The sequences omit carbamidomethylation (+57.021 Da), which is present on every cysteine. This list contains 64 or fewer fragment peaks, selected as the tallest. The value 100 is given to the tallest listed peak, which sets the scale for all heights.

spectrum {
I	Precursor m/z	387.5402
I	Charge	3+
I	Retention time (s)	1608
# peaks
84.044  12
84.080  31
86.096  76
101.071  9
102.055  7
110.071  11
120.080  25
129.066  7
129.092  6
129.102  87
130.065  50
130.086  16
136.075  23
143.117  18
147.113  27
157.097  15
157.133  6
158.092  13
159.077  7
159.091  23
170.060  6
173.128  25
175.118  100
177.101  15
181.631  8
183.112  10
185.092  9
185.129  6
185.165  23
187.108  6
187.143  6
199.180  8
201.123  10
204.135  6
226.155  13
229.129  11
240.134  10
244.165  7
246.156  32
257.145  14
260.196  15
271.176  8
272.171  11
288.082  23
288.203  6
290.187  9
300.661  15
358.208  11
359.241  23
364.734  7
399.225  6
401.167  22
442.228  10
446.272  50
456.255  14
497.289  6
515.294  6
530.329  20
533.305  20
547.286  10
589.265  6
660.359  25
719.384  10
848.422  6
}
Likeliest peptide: SPKEWSSLAR, probability 99%
Modified residues: none
Monoisotopic mass: 1159.5986 Da
Explained intensity: 40%
Bonds covered: 8 of 9
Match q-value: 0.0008
Precursor neutral mass: 1159.599 Da
Residues the ladder does not order: S1-P2
What each peak is:
- immonium E-H2O, 84.044
- immonium K-NH3, 84.080
- immonium L/I, 86.096
- immonium E, 102.055
- b3²⁺, 157.097
- y1-NH3, 158.092
- immonium W, 159.091
- y1, 175.118
- b2, 185.092
- y2-NH3, 229.129
- y2, 246.156
- y3, 359.241
- b4, 442.228
- y4, 446.272
- y5-H2O, 515.294
- y5, 533.305
- y6, 719.384
- y7, 848.422

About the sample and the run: Sample: Mus musculus. Experimental condition: material: keratinocytes; genotype: Cre-inducible TurboID-MAP3K1 transgenic. The digesting enzyme was trypsin. These are HCD spectra acquired on Orbitrap Eclipse.